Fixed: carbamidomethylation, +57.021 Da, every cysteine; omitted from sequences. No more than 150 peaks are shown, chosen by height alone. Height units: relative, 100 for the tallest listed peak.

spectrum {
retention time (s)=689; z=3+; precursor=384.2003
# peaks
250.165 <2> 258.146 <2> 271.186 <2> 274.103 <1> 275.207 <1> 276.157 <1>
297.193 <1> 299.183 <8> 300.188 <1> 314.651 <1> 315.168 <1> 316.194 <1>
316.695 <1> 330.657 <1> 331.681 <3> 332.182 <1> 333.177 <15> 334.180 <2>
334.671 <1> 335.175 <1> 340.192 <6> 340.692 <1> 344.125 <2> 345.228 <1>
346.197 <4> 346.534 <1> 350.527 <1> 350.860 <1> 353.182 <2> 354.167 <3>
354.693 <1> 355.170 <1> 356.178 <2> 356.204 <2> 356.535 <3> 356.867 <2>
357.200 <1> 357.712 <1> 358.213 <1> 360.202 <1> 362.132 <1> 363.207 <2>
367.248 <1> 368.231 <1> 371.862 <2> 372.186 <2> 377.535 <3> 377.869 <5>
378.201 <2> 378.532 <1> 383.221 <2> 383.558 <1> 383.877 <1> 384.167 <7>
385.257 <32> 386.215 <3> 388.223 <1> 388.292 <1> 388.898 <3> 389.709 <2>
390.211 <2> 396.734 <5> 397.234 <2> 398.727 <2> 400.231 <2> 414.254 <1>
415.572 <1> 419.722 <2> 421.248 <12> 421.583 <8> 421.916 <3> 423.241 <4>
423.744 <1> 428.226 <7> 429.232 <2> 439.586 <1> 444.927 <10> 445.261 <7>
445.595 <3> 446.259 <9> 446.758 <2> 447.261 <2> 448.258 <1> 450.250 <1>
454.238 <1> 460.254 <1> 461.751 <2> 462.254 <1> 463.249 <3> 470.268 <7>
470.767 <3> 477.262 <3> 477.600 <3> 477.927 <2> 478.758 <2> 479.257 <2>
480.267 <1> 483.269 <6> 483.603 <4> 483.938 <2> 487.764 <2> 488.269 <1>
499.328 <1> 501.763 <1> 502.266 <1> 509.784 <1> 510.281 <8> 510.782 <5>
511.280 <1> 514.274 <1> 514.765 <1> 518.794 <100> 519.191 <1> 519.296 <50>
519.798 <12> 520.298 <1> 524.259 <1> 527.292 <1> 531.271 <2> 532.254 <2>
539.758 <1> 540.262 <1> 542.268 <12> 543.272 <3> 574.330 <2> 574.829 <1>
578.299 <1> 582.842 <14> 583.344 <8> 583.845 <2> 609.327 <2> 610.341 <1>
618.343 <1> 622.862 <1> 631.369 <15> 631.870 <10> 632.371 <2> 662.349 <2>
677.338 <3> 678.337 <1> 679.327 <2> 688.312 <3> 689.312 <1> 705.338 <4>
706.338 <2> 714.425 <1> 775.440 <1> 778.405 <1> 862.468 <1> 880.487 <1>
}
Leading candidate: RAAENYLGEK
Reliability: very high, 99%
PTMs: none
Elemental formula: C49H79N15O17
Precursor error: +1.1 ppm
From protein: Chaperone protein DnaK (dnaK, A0AAE6KSK2)
Neutral mass: 1149.579 Da
Peak assignments:
ion	m/z
y2-18	258.146
a3	271.186
y2	276.157
b3	299.183
b3 13C	300.188
y3-18	315.168
y3	333.177
y3 13C	334.180
y6-18^2	353.182
a4	400.231
b4	428.226
b4 13C	429.232
y4	446.259
y4 13C	447.261
a5	514.274
b5-18	524.259
b5	542.268
b5 13C	543.272
y5	609.327
a6	677.338
a6 13C	678.337
b6-17	688.312
b6-17 13C	689.312
b6	705.338
b6 13C	706.338

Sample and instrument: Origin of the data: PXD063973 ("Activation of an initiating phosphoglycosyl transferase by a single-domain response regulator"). This one is from Myxococcus xanthus DK 1622. enzyme=trypsin. Mass spectrometer: Orbitrap Exploris 480. Fragmentation method: HCD.